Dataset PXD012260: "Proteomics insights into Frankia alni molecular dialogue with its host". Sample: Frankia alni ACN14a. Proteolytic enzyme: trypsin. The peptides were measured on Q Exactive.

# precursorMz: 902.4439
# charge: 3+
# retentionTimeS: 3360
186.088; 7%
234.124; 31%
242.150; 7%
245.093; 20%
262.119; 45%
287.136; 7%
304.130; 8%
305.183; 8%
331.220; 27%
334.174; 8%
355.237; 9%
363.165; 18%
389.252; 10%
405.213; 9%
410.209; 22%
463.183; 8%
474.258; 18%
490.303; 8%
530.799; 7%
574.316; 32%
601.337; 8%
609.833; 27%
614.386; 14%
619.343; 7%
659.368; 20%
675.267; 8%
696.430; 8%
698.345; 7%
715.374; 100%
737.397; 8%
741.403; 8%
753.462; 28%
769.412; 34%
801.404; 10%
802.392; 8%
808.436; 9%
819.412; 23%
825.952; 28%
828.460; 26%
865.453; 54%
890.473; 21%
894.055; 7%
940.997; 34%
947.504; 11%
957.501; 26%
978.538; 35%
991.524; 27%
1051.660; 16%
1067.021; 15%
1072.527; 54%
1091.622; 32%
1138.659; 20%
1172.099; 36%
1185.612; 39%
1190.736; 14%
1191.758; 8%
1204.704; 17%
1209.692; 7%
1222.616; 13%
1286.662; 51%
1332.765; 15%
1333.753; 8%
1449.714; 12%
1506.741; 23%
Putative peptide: NFTPIC[Trioxidation]TTELGYVASIKPEFDRR, 0.90
Monoisotopic mass: 2704.3167 Da
Error: -2.5 ppm
Share of listed intensity explained: 42%
Protein match: Anti-oxydant protein, AhpC/TSA family (FRAAL0302, Q0RTW8)
Location: 40-62
Order taken from the database: N1-F2, P4-I5, G11-Y12, P18-D21
Fragment assignments:
331.220  y2
819.412  y6
410.209  y6++
947.504  y7
474.258  y7++
530.799  y8++
574.316  y9++
609.833  y10++
659.368  y11++
769.412  y13++
825.952  y14++
890.473  y15++
940.997  y16++
991.524  y17++
1067.021  y18++
1172.099  y20++
1222.616  y21++
262.119  b2
363.165  b3
801.404  y6-H2O
802.392  y6-NH3
245.093  b2-NH3
234.124  a2
334.174  int LGY
463.183  int TPIC[Trioxidation]